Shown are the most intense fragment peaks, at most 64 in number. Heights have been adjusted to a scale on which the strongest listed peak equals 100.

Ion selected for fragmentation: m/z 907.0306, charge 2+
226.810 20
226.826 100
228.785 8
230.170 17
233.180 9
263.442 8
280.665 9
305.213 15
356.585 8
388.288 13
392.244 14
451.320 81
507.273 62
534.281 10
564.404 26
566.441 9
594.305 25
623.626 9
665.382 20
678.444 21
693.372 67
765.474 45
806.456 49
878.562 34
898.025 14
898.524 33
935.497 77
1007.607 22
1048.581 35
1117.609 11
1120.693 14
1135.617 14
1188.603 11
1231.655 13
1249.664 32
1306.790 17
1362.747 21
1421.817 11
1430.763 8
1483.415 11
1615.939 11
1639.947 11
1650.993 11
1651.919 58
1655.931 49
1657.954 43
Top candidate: [TMTpro]-SDSVIELSNIK[TMTpro]
Match probability: 0.99
Chemical formula: C67[13C]14H139N15[15N]4O26 | Monoisotopic mass: 1812.0490 Da | Precursor mass error: -1.3 ppm | Backbone bonds with an ion: 10 of 10 | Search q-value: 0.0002 | Protein: Uncharacterized protein (Bd0075, Q6MRK3) | Taxon: Bdellovibrio bacteriovorus | Measured neutral mass: 1812.047 Da | Stretches of unproven order: none
Identified fragments:
226.810 20 ?
226.826 100 ?
228.785 8 ?
230.170 17 ?
233.180 9 ?
263.442 8 ?
280.665 9 ?
305.213 15 tag ion
356.585 8 ?
388.288 13 ?
392.244 14 b1
451.320 81 y1
507.273 62 b2
534.281 10 ?
564.404 26 y2
566.441 9 ?
594.305 25 b3
623.626 9 ?
665.382 20 a4
678.444 21 y3
693.372 67 b4
765.474 45 y4
806.456 49 b5
878.562 34 y5
898.025 14 prec-H2O++
898.524 33 prec-NH3++
935.497 77 b6
1007.607 22 y6
1048.581 35 b7
1117.609 11 b8-H2O
1120.693 14 y7
1135.617 14 b8
1188.603 11 ?
1231.655 13 b9-H2O
1249.664 32 b9
1306.790 17 y9
1362.747 21 b10
1421.817 11 y10
1430.763 8 ?
1483.415 11 ?
1615.939 11 ?
1639.947 11 ?
1650.993 11 ?
1651.919 58 ?
1655.931 49 ?
1657.954 43 ?

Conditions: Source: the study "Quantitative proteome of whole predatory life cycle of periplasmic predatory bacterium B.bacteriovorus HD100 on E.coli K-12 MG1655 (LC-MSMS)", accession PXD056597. The sample originates from Bdellovibrio bacteriovorus HD100. Sample details: strain: HD100 and K-12 MG1655; material: cell pellet; genotype: wild type; medium: Ca/HEPES buffer. Peptides were produced with trypsin as the protease. Acquisition was done on Orbitrap Fusion Lumos.